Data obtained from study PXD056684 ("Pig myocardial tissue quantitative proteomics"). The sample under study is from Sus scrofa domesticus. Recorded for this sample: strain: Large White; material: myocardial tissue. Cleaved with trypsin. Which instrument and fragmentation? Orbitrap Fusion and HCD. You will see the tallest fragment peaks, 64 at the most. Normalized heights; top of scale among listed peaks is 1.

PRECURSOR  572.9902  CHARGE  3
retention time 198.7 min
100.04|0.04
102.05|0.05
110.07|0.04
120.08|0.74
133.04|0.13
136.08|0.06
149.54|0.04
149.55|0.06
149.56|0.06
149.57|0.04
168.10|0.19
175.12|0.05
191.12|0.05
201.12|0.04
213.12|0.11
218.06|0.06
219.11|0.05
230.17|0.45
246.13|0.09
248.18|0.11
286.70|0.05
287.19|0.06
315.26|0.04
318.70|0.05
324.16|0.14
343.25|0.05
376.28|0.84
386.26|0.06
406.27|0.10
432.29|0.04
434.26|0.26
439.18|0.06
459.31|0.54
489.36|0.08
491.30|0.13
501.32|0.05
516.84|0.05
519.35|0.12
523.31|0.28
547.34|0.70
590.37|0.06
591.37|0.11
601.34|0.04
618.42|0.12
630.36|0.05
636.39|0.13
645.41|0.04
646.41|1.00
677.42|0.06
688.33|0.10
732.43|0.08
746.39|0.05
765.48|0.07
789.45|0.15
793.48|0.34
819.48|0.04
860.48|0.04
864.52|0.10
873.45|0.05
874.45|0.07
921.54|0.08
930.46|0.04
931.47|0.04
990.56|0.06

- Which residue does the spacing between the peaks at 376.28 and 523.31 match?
  The spacing comes out at 147.03. That corresponds to methionine (M) with oxidation, residue mass 147.04.

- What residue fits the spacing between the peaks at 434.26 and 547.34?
  Taking the difference yields 113.08, in agreement with leucine or isoleucine (L/I), residue mass 113.08.

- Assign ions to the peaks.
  {"376.28": "y1 +K[TMT6plex]", "523.31": "y2 +M[Oxidation]", "636.39": "y3 +L", "318.70": "y3++", "287.19": "b1 +[TMT6plex]-G", "434.26": "b2 +F", "547.34": "b3 +L", "646.41": "b4 +V", "793.48": "b5 +F", "864.52": "b6 +A", "921.54": "b7 +G", "459.31": "y2-CH4SO", "286.70": "y3-CH4SO++", "732.43": "y4-CH4SO", "789.45": "y5-CH4SO", "860.48": "y6-CH4SO", "406.27": "a2", "519.35": "a3", "618.42": "a4", "765.48": "a5", "191.12": "internal FA-CO", "218.06": "internal GC[Carbamidomethyl]", "219.11": "internal FA", "120.08": "imm. F", "133.04": "imm. C(cam)", "230.17": "whole tag"}

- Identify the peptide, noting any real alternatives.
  {"[TMT6plex]-GFLVFAGC[Carbamidomethyl]LM[Oxidation]K[TMT6plex]": "99%"}